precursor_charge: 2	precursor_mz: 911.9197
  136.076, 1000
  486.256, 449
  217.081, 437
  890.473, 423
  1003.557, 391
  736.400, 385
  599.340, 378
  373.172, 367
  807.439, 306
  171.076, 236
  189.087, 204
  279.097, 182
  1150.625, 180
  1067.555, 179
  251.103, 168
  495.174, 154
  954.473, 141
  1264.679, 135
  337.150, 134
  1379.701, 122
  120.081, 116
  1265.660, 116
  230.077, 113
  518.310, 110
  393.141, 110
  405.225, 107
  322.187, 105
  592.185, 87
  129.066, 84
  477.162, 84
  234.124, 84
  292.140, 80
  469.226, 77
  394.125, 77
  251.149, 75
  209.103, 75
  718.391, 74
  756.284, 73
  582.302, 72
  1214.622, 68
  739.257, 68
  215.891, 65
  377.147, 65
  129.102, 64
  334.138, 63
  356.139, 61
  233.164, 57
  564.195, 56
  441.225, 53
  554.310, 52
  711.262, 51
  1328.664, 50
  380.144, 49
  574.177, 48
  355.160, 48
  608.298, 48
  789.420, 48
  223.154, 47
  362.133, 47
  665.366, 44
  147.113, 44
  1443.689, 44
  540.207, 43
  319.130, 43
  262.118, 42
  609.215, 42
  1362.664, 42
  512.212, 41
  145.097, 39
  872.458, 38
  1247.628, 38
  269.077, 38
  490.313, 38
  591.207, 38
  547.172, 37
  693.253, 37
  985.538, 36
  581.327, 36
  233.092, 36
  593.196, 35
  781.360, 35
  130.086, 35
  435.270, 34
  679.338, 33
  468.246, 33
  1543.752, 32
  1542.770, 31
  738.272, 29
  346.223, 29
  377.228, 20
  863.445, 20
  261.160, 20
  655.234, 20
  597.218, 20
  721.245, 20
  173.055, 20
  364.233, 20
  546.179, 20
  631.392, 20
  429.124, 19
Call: TDYDNFLM(ox)AHLIN(-nh3)EK - 75% or none of these - 25%
Neutral mass: 1821.825 Da
Peak labels:
136.076,imm(Y)
486.256,y4
217.081,b2
890.473,y8-CH4SO
1003.557,y9-CH4SO
736.400,y6
599.340,y5
373.172,y3
807.439,y7
189.087,a2
279.097,DY internal
1150.625,y10-CH4SO
1067.555,y9
251.103,DY-CO internal
495.174,b4
954.473,y8
1379.701,y12-CH4SO
120.081,imm(F)
230.077,DN internal
393.141,YDN internal
322.187,AHL internal
592.185,b5-NH3
477.162,b4-H2O
234.124,NF-CO internal
469.226,y4-NH3
394.125,DYD internal
251.149,HL internal
209.103,AH internal
718.391,y6-H2O
756.284,b6
1214.622,y10
739.257,b6-NH3
377.147,DNF internal
129.102,y1-H2O
356.139,M(ox)AH internal
233.164,FL-CO internal
1328.664,y11
380.144,b3
355.160,y3-H2O
789.420,y7-H2O
223.154,HL-CO internal
362.133,b3-H2O
147.113,y1
1443.689,y12
540.207,YDNF internal
262.118,NF internal
609.215,b5
591.207,b5-H2O
581.327,y5-H2O
130.086,y1-NH3
435.270,AHLI internal
468.246,y4-H2O
738.272,b6-H2O
261.160,FL internal
364.233,HLI internal

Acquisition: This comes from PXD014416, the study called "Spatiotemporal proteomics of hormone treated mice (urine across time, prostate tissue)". Sample from Mus musculus. Sample details: material: urine; treatment: untreated (before hormone pellet); time: 0 weeks. Digestion of the proteins employed trypsin. The mass spectrometer used was Q Exactive, with HCD as the fragmentation method.